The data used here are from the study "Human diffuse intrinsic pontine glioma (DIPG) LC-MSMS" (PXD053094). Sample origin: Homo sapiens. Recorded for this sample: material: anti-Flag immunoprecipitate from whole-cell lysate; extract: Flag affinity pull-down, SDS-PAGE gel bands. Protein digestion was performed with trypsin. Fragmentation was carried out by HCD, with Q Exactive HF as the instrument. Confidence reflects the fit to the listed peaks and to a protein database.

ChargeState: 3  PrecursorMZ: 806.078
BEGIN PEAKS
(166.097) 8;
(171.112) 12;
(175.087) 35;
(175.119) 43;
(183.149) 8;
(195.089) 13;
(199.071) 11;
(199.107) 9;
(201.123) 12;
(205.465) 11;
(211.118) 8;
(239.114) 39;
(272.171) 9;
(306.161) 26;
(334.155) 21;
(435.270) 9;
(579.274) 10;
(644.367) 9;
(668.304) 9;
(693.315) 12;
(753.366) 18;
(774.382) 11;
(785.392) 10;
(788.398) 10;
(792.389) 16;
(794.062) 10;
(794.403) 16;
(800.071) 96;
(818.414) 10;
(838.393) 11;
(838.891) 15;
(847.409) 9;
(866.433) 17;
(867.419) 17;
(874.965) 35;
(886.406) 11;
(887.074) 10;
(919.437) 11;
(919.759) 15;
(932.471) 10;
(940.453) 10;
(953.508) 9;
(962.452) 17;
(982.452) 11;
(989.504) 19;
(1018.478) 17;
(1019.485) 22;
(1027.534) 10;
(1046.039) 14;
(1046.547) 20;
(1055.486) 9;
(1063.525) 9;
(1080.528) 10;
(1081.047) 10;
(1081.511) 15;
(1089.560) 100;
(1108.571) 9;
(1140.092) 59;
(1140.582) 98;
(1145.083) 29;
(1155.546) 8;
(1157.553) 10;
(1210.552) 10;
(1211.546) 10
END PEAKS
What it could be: {"HTSLNDLSLTRDEQEIEFLR": 0.99}
Modified residues: none
Formula: C103H166N30O37
Calculated monoisotopic mass: 2415.2030 Da
Protein: Janus kinase and microtubule-interacting protein 1 (JAKMIP1, Q96N16)
Position in protein: 380-399
Protein's organism: Homo sapiens
Observed mass: 2415.212 Da
Fragment annotation: y18^2 (1089.560), precursor-H2O^3 (800.071), y19^2 (1140.092), y1 (175.119), b2 (239.114), y14^2 (874.965), y17^2 13C (1046.547), y16^2 (989.504), y14-NH3^2 (866.433), y17^2 (1046.039), internal SL (201.123), b17-H2O^2 (982.452), y15^2 (932.471), y13^2 (818.414), y18-NH3^2 (1081.047), b6 (668.304), y8 (1063.525), y3 (435.270), a2 (211.118)